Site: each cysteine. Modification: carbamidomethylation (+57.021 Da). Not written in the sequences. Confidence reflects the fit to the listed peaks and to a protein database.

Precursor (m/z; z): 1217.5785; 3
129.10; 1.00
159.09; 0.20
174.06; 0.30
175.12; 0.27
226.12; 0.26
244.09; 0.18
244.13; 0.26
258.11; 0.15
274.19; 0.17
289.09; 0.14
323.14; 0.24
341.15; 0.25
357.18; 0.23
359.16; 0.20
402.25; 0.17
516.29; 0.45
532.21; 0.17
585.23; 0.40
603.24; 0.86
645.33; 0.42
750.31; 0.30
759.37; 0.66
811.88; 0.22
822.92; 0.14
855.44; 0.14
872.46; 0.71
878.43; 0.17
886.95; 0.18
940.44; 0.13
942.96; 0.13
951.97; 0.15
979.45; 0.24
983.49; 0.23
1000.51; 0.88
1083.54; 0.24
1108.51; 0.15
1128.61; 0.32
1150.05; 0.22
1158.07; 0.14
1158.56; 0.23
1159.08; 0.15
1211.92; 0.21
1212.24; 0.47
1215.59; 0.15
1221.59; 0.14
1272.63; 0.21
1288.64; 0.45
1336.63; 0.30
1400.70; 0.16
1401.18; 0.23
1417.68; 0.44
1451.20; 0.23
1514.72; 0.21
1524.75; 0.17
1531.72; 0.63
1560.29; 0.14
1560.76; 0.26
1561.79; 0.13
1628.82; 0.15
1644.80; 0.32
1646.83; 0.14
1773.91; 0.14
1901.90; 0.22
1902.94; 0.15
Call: (ac)-MDDKAFTKELDQWVEQLNECKQLNENQVR [0.99]
Modifications: acetylation on the N-terminus
Molecular formula: C155H244N44O54S2
Monoisotopic mass: 3649.7141 Da
Precursor mass error: -0.1 ppm
Cleavages seen: 25 of 28
From protein: Serine/threonine-protein phosphatase 2A catalytic subunit beta isoform (PPP2CB, P62714)
Protein positions: 1-29
Taxon: Homo sapiens
Observed mass: 3649.714 Da
Residues the ladder does not order: D3-K4, Q12-V14
Peak labels: 1000.51: y8, 603.24: b5, 872.46: y7, 759.37: y6, 1531.72: y12, 1288.64: y10, 516.29: y4, 1417.68: y11, 645.33: y5, 585.23: b5-H2O, 1644.80: y13, 1128.61: y9, 750.31: b6, 174.06: b1, 1336.63: b11, 175.12: y1, 244.13: internal DK, 979.45: b8, 1451.20: y23++, 983.49: y8-NH3, 357.18: internal LDQ, 1901.90: y15, 1211.92: prec-NH3+++, 1514.72: y12-NH3, 359.16: internal DDK, 159.09: imm(W), 244.09: internal DQ, 886.95: y14++, 1524.75: y24++, 402.25: y3, 878.43: y14-NH3++, 532.21: b4, 274.19: y2, 1400.70: y22++, 1215.59: y19++, 258.11: internal EQ, 1108.51: b9, 855.44: y7-NH3, 289.09: b2, 822.92: y13++, 1158.07: y18++, 1221.59: b10

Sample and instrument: The sample material stems from Homo sapiens. Sample conditions: clinical group: histologically normal; time: fetal; material: ovary; extract: basic reversed-phase peptide fractionation; method: basic reversed-phase fractionation, LTQ Orbitrap Elite; fraction: 17. Cleavage enzyme: trypsin. Fragmentation method: HCD.